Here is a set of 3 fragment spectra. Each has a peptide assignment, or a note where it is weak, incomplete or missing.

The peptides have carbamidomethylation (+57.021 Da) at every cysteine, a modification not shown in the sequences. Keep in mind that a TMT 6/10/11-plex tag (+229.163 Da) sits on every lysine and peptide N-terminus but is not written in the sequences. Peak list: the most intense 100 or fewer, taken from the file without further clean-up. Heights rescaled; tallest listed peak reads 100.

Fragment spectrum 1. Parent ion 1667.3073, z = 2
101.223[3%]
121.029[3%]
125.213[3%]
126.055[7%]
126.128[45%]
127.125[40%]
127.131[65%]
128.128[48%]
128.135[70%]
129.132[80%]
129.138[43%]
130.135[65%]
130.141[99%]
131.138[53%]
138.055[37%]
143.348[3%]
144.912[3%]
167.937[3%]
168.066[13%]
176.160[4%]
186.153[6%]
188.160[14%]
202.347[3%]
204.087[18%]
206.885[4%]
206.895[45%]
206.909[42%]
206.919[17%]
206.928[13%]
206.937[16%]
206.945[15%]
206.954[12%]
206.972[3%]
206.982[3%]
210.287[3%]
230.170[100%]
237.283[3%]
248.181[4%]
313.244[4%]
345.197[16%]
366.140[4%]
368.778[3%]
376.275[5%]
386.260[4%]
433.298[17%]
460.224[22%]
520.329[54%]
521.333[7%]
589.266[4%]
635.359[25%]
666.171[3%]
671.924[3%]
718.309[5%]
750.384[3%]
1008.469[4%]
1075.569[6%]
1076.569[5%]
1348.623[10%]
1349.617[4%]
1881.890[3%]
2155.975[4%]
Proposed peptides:
1. DDEEKPKIEDVGS[+79.9663]DEEDDSGK at M+1 | 99%
Modified residues: phosphorylation on S13; Monoisotopic mass: 3331.6004 Da; Precursor neutral mass: 3332.600 Da (M+1 peak)
Explained peaks: 376.275 y1, 433.298 y2, 520.329 y3, 635.359 y4, 750.384 y5, 1008.469 y7, 345.197 b1, 460.224 b2, 589.266 b3, 718.309 b4, 1075.569 b5, 230.170 intact tag, 126.128 reporter, 127.125 reporter, 127.131 reporter, 128.128 reporter, 128.135 reporter, 129.132 reporter, 129.138 reporter, 130.135 reporter, 130.141 reporter, 131.138 reporter, 521.333 y3 M+1, 1076.569 b5 M+1

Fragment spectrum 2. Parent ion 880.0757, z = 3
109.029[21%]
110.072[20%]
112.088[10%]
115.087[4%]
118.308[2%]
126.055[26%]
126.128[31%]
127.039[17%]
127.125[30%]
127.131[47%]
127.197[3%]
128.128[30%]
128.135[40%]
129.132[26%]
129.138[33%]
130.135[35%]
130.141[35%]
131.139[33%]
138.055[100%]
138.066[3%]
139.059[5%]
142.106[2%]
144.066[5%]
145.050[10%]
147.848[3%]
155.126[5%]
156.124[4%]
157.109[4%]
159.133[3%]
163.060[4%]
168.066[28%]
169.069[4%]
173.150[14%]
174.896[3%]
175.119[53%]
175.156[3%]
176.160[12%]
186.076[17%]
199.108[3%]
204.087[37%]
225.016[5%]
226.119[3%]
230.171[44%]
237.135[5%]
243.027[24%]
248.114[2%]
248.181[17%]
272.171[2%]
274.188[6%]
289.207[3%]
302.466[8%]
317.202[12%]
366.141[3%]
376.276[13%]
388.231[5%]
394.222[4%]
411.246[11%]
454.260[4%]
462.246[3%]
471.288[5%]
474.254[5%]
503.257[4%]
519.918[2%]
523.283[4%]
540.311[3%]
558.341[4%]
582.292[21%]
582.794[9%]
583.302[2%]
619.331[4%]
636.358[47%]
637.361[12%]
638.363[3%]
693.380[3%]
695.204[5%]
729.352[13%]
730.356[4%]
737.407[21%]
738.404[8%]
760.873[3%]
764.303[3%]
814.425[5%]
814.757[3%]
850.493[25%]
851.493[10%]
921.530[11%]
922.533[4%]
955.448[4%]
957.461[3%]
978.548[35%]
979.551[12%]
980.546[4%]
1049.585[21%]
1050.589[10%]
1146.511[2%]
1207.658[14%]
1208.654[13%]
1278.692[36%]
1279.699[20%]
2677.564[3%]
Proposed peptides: none found
Precursor neutral mass: 2637.205 Da

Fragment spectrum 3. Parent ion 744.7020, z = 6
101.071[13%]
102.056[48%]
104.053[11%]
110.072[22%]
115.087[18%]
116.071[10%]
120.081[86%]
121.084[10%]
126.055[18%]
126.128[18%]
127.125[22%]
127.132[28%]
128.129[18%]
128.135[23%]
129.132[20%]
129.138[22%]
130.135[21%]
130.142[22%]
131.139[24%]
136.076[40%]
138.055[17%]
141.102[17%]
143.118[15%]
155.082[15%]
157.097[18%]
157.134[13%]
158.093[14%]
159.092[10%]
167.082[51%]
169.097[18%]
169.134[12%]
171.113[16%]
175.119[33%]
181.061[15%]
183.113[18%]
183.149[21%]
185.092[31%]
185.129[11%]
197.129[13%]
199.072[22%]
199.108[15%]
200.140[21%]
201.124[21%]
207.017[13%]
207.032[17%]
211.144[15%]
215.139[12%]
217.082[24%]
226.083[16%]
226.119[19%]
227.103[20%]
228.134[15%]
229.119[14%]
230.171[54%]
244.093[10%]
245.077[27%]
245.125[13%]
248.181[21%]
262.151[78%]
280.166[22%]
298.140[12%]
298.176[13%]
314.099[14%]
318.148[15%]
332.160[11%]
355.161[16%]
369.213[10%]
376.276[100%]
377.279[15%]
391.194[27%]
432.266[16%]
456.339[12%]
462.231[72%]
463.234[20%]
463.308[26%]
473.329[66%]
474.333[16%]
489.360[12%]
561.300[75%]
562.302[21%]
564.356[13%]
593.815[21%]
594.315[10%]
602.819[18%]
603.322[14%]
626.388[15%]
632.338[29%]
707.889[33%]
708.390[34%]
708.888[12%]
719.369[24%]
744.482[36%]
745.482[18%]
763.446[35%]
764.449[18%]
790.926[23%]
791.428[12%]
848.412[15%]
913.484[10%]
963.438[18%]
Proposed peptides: unassigned
Precursor neutral mass: 4462.168 Da

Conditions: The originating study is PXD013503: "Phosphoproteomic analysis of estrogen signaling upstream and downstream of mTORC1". Organism of origin: Homo sapiens. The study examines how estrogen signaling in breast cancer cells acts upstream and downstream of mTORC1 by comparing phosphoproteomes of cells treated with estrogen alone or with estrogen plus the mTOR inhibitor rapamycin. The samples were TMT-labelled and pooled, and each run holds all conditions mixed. Spectra from Q Exactive.